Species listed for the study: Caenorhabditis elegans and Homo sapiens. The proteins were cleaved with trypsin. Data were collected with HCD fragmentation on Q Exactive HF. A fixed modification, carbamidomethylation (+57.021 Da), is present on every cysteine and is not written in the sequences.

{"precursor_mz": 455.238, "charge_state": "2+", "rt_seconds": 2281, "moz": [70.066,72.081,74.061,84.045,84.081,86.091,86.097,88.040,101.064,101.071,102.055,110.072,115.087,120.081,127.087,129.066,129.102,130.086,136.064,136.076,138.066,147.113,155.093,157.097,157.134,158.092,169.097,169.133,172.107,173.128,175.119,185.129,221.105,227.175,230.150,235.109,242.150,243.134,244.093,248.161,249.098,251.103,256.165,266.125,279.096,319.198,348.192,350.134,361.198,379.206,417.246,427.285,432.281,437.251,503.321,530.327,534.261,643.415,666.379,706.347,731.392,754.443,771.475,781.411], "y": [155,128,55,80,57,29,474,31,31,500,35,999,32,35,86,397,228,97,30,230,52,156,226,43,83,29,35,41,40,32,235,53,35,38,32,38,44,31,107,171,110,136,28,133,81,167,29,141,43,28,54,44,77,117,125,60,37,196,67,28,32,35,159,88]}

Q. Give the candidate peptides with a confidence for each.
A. GADYALATK
Match confidence: 99%
Close rivals: none

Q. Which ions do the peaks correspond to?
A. 101.071 a2 | 86.097 L/I immonium | 129.066 b2 | 136.076 Y immonium | 129.102 y1-H2O | 248.161 y2 | 319.198 y3 | 147.113 y1 | 350.134 internal ADY | 503.321 y5 | 244.093 b3 | 130.086 y1-NH3 | 781.411 y7 | 432.281 y4 | 666.379 y6 | 84.081 K-NH3 immonium | 74.061 T immonium | 230.150 y2-H2O | 88.040 D immonium | 348.192 internal YAL | 256.165 internal ALA

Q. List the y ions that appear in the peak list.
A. y1, y2, y3, y4, y5, y6 and y7.